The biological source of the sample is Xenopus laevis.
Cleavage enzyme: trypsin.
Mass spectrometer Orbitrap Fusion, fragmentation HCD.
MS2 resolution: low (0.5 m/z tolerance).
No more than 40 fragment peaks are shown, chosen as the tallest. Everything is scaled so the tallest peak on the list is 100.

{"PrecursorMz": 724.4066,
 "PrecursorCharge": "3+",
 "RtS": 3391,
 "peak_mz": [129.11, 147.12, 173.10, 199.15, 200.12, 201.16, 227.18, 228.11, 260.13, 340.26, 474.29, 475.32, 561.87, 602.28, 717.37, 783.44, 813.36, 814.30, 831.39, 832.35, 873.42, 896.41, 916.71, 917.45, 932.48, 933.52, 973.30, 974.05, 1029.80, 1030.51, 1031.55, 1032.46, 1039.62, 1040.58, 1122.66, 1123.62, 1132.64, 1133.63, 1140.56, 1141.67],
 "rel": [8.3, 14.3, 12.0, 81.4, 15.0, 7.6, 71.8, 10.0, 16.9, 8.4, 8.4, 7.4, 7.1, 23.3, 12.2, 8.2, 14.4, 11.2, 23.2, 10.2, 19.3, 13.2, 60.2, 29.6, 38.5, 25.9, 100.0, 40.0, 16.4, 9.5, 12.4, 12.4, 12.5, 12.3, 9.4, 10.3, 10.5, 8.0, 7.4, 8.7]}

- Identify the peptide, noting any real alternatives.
  ILLSGGRDGAVTVTNDGATILK, 0.99

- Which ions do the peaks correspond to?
  147.12 y1, 260.13 y2, 474.29 y4, 602.28 y6, 717.37 y7, 831.39 y8, 932.48 y9, 1031.55 y10, 1132.64 y11, 873.42 y18++, 916.71 y19++, 973.30 y20++, 1029.80 y21++, 227.18 b2, 340.26 b3, 1039.62 b11, 1140.56 b12, 129.11 y1-H2O, 1123.62 b12-NH3, 561.87 b12-H2O++, 199.15 a2, 832.35 y8 13C, 933.52 y9 13C, 1133.63 y11 13C

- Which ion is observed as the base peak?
  The ion observed at m/z 973.30 is y20++. It represents the last 20 residues (LSGGRDGAVTVTNDGATILK), charge 2+.

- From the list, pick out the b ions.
  b2, b3, b11 and b12.

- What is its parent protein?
  T-complex protein 1 subunit beta (cct2.S, Q8AVB7), residues 51 to 72.

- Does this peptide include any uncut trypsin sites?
  The sequence shows 1: after R7.